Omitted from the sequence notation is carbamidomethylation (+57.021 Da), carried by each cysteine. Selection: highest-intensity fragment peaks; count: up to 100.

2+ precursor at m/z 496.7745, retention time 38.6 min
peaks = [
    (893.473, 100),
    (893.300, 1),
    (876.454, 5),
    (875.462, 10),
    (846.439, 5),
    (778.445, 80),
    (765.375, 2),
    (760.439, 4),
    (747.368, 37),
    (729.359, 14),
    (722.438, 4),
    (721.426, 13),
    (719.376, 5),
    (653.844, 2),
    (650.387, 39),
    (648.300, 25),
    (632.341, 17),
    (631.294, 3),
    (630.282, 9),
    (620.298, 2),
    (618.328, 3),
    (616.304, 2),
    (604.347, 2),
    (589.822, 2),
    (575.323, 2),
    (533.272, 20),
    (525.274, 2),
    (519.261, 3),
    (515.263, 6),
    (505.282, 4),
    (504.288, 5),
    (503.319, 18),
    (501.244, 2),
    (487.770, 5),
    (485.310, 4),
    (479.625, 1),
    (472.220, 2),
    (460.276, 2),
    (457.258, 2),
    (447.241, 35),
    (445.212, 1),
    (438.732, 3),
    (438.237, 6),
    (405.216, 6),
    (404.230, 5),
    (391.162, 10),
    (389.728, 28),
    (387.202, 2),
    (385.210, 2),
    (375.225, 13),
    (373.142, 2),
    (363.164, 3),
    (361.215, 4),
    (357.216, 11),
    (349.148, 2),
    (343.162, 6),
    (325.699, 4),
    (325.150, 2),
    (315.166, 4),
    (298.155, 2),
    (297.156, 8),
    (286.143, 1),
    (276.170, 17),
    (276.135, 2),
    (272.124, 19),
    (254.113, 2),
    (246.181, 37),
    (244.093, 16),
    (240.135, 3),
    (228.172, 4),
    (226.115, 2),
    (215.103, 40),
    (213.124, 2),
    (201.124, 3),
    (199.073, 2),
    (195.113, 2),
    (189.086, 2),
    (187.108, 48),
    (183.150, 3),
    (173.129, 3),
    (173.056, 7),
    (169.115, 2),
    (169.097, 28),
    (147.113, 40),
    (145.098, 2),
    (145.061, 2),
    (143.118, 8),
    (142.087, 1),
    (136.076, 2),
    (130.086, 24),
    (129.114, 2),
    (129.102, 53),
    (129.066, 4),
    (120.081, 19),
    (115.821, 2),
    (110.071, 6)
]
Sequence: VDGAFKEVK
Chance of being right: 0.99
Lower-ranked matches: n/a
Modifications: none
Elemental formula: C45H73N11O14
Theoretical neutral mass: 991.5338 Da
Intensity explained: 79%
Cleavages seen: 8 of 8
Protein's organism: Homo sapiens
Measured neutral mass: 991.534 Da
Cleavage: one end was not made by the enzyme
Order not fixed by the main ion series: none
Peaks accounted for:
| m/z | ion |
|---|---|
| 147.113 | y1 +K |
| 246.181 | y2 +V |
| 375.225 | y3 +E |
| 503.319 | y4 +K |
| 650.387 | y5 +F |
| 325.699 | y5^2 |
| 721.426 | y6 +A |
| 361.215 | y6^2 |
| 778.445 | y7 +G |
| 389.728 | y7^2 |
| 893.473 | y8 +D |
| 447.241 | y8^2 |
| 215.103 | b2 +VD |
| 272.124 | b3 +G |
| 343.162 | b4 +A |
| 618.328 | b6 +FK |
| 747.368 | b7 +E |
| 846.439 | b8 +V |
| 129.102 | y1-18 |
| 130.086 | y1-17 |
| 228.172 | y2-18 |
| 357.216 | y3-18 |
| 485.310 | y4-18 |
| 760.439 | y7-18 |
| 875.462 | y8-18 |
| 876.454 | y8-17 |
| 438.237 | y8-18^2 |
| 438.732 | y8-17^2 |
| 254.113 | b3-18 |
| 325.150 | b4-18 |
| 472.220 | b5-18 |
| 729.359 | b7-18 |
| 187.108 | a2 |
| 315.166 | a4 |
| 719.376 | a7 |
| 487.770 | p-18^2 |
| 129.066 | int. GA |
| 145.061 | int. DG-28 |
| 173.056 | int. DG |
| 244.093 | int. DGA |
| 276.135 | int. GAF |
| 276.170 | int. FK |
| 387.202 | int. FKE-18 |
| 391.162 | int. DGAF |
| 404.230 | int. GAFK |
| 405.216 | int. FKE |
| 120.081 | immonium F |

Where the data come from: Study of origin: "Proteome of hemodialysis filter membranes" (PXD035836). Organism(s): Homo sapiens. Proteins adsorbed to used hemodialysis filter membranes from end-stage renal disease patients were eluted with a chaotropic buffer and characterised by shotgun proteomics to define a core membrane-bound proteome. The design covers inter-patient variability (one dialyzer per patient, helixone versus standard polysulfone membranes) and intra-patient stability (four dialyzers of one patient over 10 days). Conditions of this sample: material: hemodialysis membrane eluate; clinical group: end stage renal disease; treatment: hemodialysis; extract: chaotropic buffer elution; time: day 5; method: Orbitrap Exploris 480 with FAIMS. The sample was digested using trypsin. Fragmentation mode: HCD.